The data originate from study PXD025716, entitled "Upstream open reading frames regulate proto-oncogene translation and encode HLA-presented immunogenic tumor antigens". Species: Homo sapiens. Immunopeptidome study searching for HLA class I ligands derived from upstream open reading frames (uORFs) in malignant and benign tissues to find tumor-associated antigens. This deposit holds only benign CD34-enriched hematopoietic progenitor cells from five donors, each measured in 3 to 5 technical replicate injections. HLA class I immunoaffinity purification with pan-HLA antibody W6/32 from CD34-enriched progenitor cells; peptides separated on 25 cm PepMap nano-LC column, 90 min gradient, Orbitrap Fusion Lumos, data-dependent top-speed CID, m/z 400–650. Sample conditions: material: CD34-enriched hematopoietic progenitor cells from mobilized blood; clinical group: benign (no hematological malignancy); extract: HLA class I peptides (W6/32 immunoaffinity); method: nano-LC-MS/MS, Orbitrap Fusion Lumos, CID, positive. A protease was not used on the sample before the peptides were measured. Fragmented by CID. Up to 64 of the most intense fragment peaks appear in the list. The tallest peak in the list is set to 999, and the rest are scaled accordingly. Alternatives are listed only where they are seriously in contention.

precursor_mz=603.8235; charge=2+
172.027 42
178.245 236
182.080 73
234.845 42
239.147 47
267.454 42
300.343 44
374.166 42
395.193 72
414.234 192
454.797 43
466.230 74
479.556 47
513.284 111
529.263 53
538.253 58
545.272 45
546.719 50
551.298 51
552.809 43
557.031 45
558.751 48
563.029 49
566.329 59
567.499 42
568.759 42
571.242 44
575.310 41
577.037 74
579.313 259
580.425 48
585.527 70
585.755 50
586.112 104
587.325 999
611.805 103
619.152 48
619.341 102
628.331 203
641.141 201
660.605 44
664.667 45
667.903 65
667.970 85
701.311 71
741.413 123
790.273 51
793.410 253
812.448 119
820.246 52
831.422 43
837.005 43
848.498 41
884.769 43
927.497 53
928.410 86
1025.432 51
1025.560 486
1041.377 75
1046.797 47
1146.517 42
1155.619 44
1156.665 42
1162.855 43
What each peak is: {"182.08": "y1", "395.19": "y3", "466.23": "y4", "579.31": "y5", "793.41": "y7", "414.23": "b5", "529.26": "b6", "628.33": "b7", "741.41": "b8", "812.45": "b9", "1025.56": "b11"}
Possible peptides:
1. SAAALDVLANVY	0.99
Monoisotopic mass: 1205.6292 Da | Mass error: +2.7 ppm | Matched intensity: 31% | Cleavages seen: 6 of 11 | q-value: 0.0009 | Source protein: Transportin-1 (TNPO1, Q92973) | Residues: 387-398 | Measured neutral mass: 1205.632 Da | Residues the ladder does not order: S1-L5, N10-V11